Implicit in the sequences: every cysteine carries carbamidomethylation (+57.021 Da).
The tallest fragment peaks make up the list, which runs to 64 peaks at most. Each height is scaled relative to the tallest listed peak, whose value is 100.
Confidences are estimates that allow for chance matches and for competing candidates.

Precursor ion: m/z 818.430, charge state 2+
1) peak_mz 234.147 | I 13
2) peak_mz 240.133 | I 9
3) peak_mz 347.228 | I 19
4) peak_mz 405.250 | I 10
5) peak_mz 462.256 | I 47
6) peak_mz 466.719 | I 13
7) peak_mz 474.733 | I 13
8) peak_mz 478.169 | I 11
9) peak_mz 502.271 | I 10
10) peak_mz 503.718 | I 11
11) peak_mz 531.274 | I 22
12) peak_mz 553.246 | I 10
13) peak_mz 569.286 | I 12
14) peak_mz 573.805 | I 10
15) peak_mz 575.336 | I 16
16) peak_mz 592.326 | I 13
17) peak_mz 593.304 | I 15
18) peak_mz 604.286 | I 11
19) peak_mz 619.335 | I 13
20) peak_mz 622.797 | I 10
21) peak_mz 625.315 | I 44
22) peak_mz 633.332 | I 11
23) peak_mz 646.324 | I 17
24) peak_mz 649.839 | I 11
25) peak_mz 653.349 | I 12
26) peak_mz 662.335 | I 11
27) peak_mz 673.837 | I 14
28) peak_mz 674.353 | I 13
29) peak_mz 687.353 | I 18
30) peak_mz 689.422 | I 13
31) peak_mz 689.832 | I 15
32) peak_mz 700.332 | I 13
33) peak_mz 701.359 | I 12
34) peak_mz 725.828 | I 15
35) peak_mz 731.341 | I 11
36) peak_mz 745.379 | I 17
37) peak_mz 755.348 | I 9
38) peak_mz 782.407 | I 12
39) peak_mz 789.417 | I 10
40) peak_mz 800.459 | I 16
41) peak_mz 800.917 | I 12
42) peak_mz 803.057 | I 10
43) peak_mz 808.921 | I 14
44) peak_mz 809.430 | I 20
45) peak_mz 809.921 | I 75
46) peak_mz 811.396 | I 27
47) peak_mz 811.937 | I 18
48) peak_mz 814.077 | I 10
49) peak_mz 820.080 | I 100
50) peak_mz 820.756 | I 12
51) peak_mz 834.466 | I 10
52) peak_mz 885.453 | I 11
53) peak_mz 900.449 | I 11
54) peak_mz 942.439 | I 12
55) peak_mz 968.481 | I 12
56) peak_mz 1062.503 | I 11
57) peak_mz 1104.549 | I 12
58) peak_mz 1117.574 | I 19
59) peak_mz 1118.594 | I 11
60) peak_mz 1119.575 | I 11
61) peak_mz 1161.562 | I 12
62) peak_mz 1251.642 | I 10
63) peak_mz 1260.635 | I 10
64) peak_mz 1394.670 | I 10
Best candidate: KLYNGDQELIDISK
ID confidence: 70%
Runners-up: KLYNGDQELIDLSK [25%]
Precursor neutral mass: 1634.845 Da
Fragment ions for the leading candidate:
- y2, 234.15
- y3, 347.23
- b3, 405.25
- y4, 462.26
- b8++, 474.73
- b4-NH3, 502.27
- b9++, 531.27
- y5, 575.34
- b13++, 745.38
- prec-H2O++, 809.43
- prec-NH3++, 809.92
- y10, 1117.57
- y12, 1394.67

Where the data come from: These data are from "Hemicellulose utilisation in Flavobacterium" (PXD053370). This one is from Flavobacterium sp. F52. Sample conditions: strain: DSM2064 (UW101); material: whole cells; medium: minimal A medium with glucose. The protease used was trypsin. MS/MS acquired on Orbitrap Fusion.